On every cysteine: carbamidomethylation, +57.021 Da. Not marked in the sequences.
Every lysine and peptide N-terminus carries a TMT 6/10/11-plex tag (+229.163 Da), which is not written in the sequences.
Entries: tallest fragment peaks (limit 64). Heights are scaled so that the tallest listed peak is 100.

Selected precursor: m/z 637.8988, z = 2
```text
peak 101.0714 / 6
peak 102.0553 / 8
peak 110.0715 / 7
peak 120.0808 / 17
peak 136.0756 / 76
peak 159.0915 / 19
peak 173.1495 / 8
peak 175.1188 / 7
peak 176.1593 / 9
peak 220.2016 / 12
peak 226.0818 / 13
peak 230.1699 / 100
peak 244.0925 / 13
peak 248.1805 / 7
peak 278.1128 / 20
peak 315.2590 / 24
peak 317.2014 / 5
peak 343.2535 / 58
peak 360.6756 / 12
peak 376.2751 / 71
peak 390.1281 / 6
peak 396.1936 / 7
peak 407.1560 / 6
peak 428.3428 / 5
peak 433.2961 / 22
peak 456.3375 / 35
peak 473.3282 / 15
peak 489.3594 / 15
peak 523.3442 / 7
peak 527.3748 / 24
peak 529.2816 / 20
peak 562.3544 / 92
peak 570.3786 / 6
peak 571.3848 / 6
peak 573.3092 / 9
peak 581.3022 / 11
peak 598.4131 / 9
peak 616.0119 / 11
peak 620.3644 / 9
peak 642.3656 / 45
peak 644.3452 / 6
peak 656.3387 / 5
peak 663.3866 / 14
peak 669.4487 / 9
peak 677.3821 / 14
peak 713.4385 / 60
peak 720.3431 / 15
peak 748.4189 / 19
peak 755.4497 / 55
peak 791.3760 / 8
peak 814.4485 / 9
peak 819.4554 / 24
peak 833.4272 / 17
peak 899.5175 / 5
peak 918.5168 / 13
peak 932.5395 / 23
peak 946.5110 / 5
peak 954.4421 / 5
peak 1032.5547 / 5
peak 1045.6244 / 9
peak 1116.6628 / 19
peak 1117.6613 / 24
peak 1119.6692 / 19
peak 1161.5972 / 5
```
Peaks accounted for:
159.0915 W immonium
230.1699 intact tag
315.2590 a1
343.2535 b1
376.2751 y1
428.3428 a2
456.3375 b2
527.3748 b3
562.3544 y2
598.4131 b4
677.3821 y3
713.4385 b5
748.4189 y4
819.4554 y5
899.5175 b6
932.5395 y6
Matches:
1. LLAADWK (99%)
Theoretical neutral mass: 1273.7800 Da
Mass error: +2.4 ppm
Backbone bonds with an ion: 6 of 6
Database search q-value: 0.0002

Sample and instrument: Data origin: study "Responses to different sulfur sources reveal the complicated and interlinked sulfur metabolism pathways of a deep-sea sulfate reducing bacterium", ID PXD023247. The biological source of the sample is Oceanidesulfovibrio marinus. The proteins were cleaved with trypsin. How were the spectra acquired? On Q Exactive Plus, using HCD.